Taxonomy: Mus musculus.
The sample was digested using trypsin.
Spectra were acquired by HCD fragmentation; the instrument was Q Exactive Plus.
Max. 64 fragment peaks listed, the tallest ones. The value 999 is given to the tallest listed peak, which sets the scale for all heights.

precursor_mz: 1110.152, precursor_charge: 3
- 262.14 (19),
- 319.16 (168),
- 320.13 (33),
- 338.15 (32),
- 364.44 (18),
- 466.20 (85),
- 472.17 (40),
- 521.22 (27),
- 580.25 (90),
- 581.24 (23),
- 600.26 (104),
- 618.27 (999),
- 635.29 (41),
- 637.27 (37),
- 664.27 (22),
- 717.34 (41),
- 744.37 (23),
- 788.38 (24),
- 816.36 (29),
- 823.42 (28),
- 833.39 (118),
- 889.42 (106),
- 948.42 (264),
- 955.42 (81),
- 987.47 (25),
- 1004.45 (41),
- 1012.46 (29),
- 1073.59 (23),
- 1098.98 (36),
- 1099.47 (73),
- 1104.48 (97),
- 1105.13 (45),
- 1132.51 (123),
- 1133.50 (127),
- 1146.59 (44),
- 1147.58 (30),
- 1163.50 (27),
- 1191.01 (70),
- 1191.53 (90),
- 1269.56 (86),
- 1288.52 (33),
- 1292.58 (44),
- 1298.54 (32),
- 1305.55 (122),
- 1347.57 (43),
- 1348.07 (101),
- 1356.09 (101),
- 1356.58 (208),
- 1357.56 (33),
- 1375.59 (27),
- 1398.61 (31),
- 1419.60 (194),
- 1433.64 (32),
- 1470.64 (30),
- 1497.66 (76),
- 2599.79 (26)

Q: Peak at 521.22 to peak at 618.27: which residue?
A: Delta = 97.05; match: proline (P) (residue mass 97.05).

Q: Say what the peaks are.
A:
262.14  y2
319.16  y3
320.13  b3-H2O
338.15  b3
466.20  b4
472.17  int. PSDGD
521.22  y5
580.25  b5
600.26  y6-H2O
618.27  y6
635.29  y13 2+
637.27  b6
717.34  y7
788.38  y8
816.36  b8-NH3
833.39  b8
889.42  y9
948.42  b9
955.42  y20 2+
1004.45  y10
1012.46  y21 2+
1098.98  b22 2+
1104.48  precursor-NH3 3+
1132.51  y12
1133.50  b11
1191.01  y25 2+
1269.56  y13
1288.52  b13-NH3
1305.55  b13
1347.57  b28-NH3 2+
1348.07  b28-NH3 2+ iso1
1356.09  b28 2+
1356.58  b28 2+ iso1
1398.61  y14
1419.60  b14

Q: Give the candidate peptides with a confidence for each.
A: HAEQNGPVDGQGDNPGSQAAEHGADTAVPSDGDK (very strong)

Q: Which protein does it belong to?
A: Heat shock 70 kDa protein 4 (Hspa4, Q61316), residues 800 to 833.